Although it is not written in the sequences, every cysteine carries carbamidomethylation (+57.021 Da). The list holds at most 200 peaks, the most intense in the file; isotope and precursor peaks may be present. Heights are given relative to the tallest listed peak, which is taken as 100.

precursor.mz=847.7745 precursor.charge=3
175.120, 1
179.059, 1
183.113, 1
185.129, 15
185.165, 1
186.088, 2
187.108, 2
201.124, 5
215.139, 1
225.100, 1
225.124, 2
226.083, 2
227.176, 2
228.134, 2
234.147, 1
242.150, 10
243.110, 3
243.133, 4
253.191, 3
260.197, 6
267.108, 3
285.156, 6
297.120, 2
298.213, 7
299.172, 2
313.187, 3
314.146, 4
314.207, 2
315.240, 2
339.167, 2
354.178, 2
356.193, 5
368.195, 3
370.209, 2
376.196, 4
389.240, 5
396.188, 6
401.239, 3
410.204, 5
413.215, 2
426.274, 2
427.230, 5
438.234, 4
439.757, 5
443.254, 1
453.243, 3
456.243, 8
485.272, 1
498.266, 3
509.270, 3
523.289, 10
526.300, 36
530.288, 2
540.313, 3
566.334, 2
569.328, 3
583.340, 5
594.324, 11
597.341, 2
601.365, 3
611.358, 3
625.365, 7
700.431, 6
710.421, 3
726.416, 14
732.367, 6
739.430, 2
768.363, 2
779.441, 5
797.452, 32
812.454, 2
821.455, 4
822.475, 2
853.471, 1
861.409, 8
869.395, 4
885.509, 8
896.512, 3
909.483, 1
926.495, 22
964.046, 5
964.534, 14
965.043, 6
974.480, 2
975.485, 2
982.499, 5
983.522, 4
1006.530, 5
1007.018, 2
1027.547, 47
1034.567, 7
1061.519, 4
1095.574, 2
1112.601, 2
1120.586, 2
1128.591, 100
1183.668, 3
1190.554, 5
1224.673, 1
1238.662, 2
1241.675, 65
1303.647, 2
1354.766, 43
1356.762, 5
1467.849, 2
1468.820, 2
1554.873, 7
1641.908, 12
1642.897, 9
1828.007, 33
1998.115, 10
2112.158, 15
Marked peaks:
* 175.12 = y1
* 376.20 = y3
* 732.37 = y6
* 861.41 = y7
* 974.48 = y8
* 1061.52 = y9
* 1190.55 = y10
* 1303.65 = y11
* 909.48 = y16 2+
* 1006.53 = y18 2+
* 201.12 = b2
* 314.21 = b3
* 443.25 = b4
* 530.29 = b5
* 1238.66 = b12
* 183.11 = b2-H2O
Ranked matches:
1. SLLESPPSNISLLESLENEISNR, probability 90%
Mods: none | Error: +1.8 ppm | Explained intensity: 6% | Precursor neutral mass: 2540.302 Da
Likely interfering peptide: IALQNAVSVSSLLLTTEATVHEIK/3 at m/z 846.48, with b2 185.13, y2 260.20, b3 298.21, y3 389.24, b4 426.27, y4 526.30, b5 540.31, y5 625.37, b7 710.42, y6 726.42, b8 797.45, y8 926.50, y9 1027.55, y10 1128.59, b12 1183.67, y11 1241.68, y12 1354.77, y13 1467.85, y14 1554.87, y15 1641.91, y17 1828.01, y19 1998.12, y20 2112.16

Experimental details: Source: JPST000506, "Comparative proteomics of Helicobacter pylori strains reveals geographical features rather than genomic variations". Sample details: organism: Helicobacter pylori. Digest: trypsin.